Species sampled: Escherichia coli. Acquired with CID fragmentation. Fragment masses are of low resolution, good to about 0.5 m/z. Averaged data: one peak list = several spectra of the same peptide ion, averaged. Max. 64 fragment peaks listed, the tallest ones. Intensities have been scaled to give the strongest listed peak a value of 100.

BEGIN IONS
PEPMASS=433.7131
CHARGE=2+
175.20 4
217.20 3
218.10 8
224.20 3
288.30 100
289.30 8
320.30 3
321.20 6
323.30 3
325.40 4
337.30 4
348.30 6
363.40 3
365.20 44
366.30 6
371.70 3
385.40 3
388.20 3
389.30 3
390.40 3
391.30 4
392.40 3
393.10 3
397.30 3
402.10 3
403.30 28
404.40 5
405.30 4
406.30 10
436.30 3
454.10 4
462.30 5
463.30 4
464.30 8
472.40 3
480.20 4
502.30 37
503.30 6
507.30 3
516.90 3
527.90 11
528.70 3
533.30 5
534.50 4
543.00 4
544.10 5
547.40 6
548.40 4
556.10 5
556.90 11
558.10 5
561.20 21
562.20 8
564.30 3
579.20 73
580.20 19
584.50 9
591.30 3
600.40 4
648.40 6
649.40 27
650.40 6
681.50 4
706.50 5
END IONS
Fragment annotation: 175.20 (y1 +R), 288.30 (y2 +I), 403.30 (y3 +D), 502.30 (y4 +V), 649.40 (y5 +F), 706.50 (y6 +G), 218.10 (b2 +C[Carbamidomethyl]G), 365.20 (b3 +F), 464.30 (b4 +V), 579.20 (b5 +D), 561.20 (b5-H2O), 366.30 (b3 iso1), 404.40 (y3 iso1), 503.30 (y4 iso1), 562.20 (b5-H2O iso1), 580.20 (b5 iso1), 650.40 (y5 iso1)
Putative peptide: C[Carbamidomethyl]GFVDIR
Confidence: secure
Modified residues: carbamidomethylation on C1
Formula: C37H59N11O11S
Calculated monoisotopic mass: 865.4116 Da
Intensity explained: 66%
Backbone bonds with an ion: 6 of 6
Source protein: tRNA U34 carboxymethyltransferase (cmoB, P76291)
Protein positions: 265-271
Protein's organism: Escherichia coli
Residues the ladder does not order: none